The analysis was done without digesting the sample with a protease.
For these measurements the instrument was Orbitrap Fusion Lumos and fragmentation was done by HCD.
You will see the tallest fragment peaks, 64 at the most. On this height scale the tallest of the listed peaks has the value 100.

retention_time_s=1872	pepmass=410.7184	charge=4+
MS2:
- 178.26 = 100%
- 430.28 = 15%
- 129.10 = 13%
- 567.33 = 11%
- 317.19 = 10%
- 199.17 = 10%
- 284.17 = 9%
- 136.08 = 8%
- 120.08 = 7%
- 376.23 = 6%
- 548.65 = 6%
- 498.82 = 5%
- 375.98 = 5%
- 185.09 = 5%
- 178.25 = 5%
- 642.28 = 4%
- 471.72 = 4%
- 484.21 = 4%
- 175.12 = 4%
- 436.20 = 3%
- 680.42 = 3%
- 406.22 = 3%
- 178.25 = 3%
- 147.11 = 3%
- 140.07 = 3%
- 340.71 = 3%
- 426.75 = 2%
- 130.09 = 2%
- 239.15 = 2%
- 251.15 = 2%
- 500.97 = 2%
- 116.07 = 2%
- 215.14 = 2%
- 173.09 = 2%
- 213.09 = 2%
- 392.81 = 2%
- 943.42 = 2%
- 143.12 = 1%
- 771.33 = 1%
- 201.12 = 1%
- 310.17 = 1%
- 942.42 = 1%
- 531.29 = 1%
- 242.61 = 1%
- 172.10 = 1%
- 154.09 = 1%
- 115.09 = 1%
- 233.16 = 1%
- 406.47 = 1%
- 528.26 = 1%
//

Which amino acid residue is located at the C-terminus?
Arginine, written R.

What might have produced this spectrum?
QTDRTGETALHLAAR (0.99)

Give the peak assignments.
175.12 [y(1)+] | 213.09 [b(2)-NH3+] | 242.61 [b(4)-NH3++] | 284.17 [y(5)++] | 317.19 [y(3)+] | 340.71 [y(6)++] | 376.23 [y(7)++] | 406.22 [prec-H2O++++] | 406.47 [prec-H2O++++ isotope] | 426.75 [y(8)++] | 430.28 [y(4)+] | 436.20 [b(8)-H2O++] | 471.72 [b(9)-H2O++] | 484.21 [b(4)-NH3+] | 528.26 [b(10)-H2O++] | 567.33 [y(5)+] | 642.28 [b(6)-NH3+] | 680.42 [y(6)+] | 771.33 [b(7)-NH3+] | 942.42 [b(9)-H2O+]